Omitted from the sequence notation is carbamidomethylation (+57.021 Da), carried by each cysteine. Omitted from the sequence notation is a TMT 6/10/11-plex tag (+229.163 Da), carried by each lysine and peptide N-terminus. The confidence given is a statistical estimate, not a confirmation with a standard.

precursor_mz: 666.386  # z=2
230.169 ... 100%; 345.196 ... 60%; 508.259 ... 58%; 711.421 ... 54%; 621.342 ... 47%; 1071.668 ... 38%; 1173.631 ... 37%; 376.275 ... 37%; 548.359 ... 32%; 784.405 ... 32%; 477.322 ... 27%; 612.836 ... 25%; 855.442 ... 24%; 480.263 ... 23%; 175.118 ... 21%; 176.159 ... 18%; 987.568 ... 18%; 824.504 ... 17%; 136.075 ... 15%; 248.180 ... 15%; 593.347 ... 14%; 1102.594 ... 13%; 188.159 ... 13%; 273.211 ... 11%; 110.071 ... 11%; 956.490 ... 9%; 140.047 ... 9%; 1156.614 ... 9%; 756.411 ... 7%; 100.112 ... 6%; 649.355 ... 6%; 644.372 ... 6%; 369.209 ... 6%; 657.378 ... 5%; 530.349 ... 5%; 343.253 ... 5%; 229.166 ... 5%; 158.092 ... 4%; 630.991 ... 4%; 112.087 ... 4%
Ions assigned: 230.169 whole tag, 345.196 b_1, 508.259 b_2, 711.421 y_4, 621.342 b_3, 376.275 y_1, 548.359 y_3, 784.405 b_4, 477.322 y_2, 855.442 b_5, 480.263 a_2, 987.568 y_6, 824.504 y_5, 136.075 Imm-Y, 593.347 a_3, 956.490 b_6, 756.411 a_4, 657.378 precursor-H2O^2, 530.349 y_3-H2O
Plausible peptides:
  DYIYATK (very strong, 99%)
Monoisotopic mass: 1330.7538 Da
Backbone bonds with an ion: 6 of 6
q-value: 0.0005
Protein: FF domain-containing protein (NEMVEDRAFT_v1g139380, A7SZQ2)
Neutral mass: 1330.757 Da
Order not shown by the fragments: none

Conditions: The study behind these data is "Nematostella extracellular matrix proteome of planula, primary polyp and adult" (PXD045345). Organism of origin: Nematostella vectensis. The peptides come from proteins digested with trypsin. Instrument | Q Exactive.